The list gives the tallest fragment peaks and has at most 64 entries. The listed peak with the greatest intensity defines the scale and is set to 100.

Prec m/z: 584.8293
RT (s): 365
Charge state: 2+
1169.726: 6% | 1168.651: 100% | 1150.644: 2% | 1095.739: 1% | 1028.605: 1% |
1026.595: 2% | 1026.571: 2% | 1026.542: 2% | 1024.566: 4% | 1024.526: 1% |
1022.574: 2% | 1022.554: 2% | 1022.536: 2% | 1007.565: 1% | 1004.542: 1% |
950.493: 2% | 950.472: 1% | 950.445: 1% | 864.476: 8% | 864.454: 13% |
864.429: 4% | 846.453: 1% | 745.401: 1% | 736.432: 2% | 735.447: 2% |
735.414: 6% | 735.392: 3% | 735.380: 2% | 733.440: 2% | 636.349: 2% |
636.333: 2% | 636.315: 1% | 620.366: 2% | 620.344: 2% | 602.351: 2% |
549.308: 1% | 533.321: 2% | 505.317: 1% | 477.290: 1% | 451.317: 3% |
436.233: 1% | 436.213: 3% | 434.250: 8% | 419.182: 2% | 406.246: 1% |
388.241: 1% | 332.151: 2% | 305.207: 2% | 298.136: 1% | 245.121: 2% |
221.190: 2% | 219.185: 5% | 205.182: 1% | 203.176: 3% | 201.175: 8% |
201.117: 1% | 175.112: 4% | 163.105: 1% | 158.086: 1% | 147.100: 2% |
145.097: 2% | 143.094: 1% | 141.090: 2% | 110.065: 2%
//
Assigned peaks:
mz,ion
436.21,y(4)
549.31,y(5)
636.33,y(6)
735.39,y(7)
434.25,b(1)
533.32,b(2)
620.37,b(3)
733.44,b(4)
245.12,y(2)-NH3
332.15,y(3)-NH3
419.18,y(4)-NH3
602.35,b(3)-H2O
1168.65,p
Assignment: [iTRAQ8plex]-EVSISSSR [fairly confident, 90%]
Error: +3.3 ppm; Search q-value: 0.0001; Observed mass: 1167.644 Da

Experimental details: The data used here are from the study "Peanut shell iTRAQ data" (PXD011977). The sample was taken from Arachis hypogaea. Sample conditions: run type: fraction series; material: shell; extract: high-pH reversed-phase peptide fraction; itraq channels: mixed treatment conditions. Protein cleavage by trypsin. Instrument = TripleTOF 5600.